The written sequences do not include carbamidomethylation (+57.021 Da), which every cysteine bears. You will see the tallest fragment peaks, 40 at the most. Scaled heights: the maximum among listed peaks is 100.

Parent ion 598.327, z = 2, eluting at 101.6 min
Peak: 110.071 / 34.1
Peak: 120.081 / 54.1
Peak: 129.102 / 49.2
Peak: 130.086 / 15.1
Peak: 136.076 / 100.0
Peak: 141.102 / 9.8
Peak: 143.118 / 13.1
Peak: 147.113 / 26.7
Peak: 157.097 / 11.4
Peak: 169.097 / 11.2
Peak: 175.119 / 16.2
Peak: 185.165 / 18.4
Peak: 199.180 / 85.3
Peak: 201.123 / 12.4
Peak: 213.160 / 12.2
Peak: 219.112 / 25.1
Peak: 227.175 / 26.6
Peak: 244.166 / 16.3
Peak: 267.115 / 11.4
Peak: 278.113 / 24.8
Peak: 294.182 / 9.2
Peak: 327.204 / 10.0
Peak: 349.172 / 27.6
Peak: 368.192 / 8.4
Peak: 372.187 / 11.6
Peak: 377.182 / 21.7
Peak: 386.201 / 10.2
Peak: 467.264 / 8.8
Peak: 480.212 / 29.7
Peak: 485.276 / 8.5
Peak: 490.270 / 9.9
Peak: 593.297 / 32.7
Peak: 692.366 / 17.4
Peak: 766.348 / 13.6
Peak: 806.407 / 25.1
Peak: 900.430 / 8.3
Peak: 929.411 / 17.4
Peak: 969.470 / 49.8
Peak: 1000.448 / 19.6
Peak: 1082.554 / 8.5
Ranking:
* LLYNVLMSDK | 90%
Modifications: none
Elemental formula: C54H90N12O16S
Calculated monoisotopic mass: 1194.6318 Da
Bond coverage: 8 of 9
Protein match: Microtubule-actin cross-linking factor 1, isoforms 1/2/3/4 (Macf1, Q9QXZ0)
Position in protein: 2349-2358
Measured neutral mass: 1194.639 Da
Explained peaks:
Y immonium: 136.076
a2: 199.180
y8: 969.470
y1-H2O: 129.102
y5: 593.297
y4: 480.212
y3: 349.172
y1: 147.113
b2: 227.175
y7: 806.407
internal YN: 278.113
internal YNV: 377.182
internal VL-CO: 185.165
y6: 692.366
y1-NH3: 130.086
internal VL: 213.160
internal NVL: 327.204
y9: 1082.554

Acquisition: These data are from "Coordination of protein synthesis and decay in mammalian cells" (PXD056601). Material from Mus musculus was analysed. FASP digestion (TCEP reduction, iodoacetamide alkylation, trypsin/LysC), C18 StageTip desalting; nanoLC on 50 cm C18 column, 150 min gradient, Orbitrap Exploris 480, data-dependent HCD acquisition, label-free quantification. The sample was digested using trypsin. Spectra were acquired by HCD fragmentation; the instrument was Orbitrap Exploris 480.